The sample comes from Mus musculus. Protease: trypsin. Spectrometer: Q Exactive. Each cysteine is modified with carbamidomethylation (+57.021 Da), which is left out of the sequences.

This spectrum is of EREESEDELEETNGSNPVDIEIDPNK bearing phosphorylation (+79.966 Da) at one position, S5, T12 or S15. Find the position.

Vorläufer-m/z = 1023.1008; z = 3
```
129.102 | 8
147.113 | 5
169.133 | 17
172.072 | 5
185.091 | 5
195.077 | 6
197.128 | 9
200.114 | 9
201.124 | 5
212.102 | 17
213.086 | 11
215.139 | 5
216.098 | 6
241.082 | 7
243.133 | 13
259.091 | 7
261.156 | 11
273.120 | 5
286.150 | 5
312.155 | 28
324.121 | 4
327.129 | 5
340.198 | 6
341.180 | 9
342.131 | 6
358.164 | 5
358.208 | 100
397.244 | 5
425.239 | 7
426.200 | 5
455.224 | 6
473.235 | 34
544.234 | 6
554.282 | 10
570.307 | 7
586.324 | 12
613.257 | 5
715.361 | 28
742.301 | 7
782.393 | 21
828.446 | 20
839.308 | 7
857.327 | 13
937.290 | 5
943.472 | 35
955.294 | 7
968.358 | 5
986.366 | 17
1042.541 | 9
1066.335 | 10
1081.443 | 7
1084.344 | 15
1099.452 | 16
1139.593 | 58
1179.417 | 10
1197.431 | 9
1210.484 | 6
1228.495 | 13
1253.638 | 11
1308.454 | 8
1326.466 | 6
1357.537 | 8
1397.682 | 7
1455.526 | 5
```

b7 at 955.294, b8 at 1084.344 and b9 at 1197.431 can be explained by S5 but not by T12. Placement on S5 fits b8 at 1084.344, b9 at 1197.431 and y13 at 1397.682; placement on S15 does not. The peptide is EREES(+79.97)EDELEETNGSNPVDIEIDPNK, with the modification on S5.

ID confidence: very high
Peak identities: y1-H2O 129.102 | y1 147.113 | internal PV-CO 169.133 | internal NG 172.072 | internal DP-CO 185.091 | internal PV 197.128 | internal NP 212.102 | internal DP 213.086 | internal EL-CO 215.139 | internal TN 216.098 | internal EE-H2O 241.082 | internal EL 243.133 | internal EE 259.091 | y2 261.156 | internal TNG 273.120 | b2 286.150 | internal PVD 312.155 | internal DPN 327.129 | y3-H2O 340.198 | y3-NH3 341.180 | y3 358.208 | internal PVDI 425.239 | internal NPVD 426.200 | y4-H2O 455.224 | y4 473.235 | b4 544.234 | internal PVDIE 554.282 | y5 586.324 | b5-H3PO4 613.257 | y6 715.361 | b6-H3PO4 742.301 | y7 828.446 | b7-H3PO4 857.327 | b7-H2O 937.290 | y8 943.472 | b7 955.294 | b8-H3PO4 986.366 | y9 1042.541 | b8-H2O 1066.335 | b8 1084.344 | b9-H3PO4 1099.452 | y10 1139.593 | b9-H2O 1179.417 | b9 1197.431 | b10-H3PO4 1228.495 | y11 1253.638 | b10-H2O 1308.454 | b10 1326.466 | b11-H3PO4 1357.537 | y13 1397.682 | b11 1455.526